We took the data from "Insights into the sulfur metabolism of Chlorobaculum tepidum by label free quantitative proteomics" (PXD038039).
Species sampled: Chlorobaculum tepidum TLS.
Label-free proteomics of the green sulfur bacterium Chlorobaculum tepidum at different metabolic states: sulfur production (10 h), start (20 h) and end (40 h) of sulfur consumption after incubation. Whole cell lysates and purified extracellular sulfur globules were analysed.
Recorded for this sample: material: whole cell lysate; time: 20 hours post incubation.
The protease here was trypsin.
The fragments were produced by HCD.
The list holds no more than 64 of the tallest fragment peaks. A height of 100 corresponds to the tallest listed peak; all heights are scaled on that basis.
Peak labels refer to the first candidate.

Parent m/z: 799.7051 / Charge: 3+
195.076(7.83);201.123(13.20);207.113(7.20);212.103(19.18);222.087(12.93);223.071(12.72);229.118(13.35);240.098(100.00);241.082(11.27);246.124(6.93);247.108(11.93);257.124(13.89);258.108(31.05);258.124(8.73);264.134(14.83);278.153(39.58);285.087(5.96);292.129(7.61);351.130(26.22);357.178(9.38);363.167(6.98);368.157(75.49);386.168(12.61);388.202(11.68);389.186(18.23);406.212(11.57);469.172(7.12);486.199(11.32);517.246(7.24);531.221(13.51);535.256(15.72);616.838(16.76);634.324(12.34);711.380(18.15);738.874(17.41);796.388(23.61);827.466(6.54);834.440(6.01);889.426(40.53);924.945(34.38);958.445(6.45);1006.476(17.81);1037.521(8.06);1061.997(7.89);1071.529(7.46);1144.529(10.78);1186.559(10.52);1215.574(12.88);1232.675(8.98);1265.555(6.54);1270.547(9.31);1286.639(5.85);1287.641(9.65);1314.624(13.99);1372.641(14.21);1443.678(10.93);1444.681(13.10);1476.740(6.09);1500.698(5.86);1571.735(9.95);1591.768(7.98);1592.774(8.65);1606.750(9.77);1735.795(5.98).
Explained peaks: 278.15 y2+, 406.21 y3+, 535.26 y4+, 634.32 y5+, 834.44 y7+, 1232.68 y10+, 616.84 y10++, 1476.74 y12+, 738.87 y12++, 1591.77 y13+, 796.39 y13++, 889.43 y14++, 924.95 y15++, 1006.48 y16++, 258.11 b2+, 386.17 b3+, 388.20 y3-H2O+, 389.19 y3-NH3+, 517.25 y4-H2O+, 1062.00 y17-NH3++, 240.10 b2-H2O+, 241.08 b2-NH3+, 368.16 b3-H2O+, 531.22 b4-H2O+, 201.12 int. LS, 229.12 int. VE, 257.12 int. QQ, 258.12 int. AW, 264.13 int. QY-CO, 292.13 int. QY, 357.18 int. VEQ, 363.17 int. QYA, 1592.77 y13+ isotope
Call: EQQYAWDEDERLSIVEQMK
P(correct): 99%
Chemical formula: C103H157N27O37S
Cleavages seen: 12 of 18
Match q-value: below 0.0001
Protein: DNA gyrase subunit B (gyrB, Q8KAA3)
Taxon: Chlorobaculum tepidum
Neutral mass: 2396.093 Da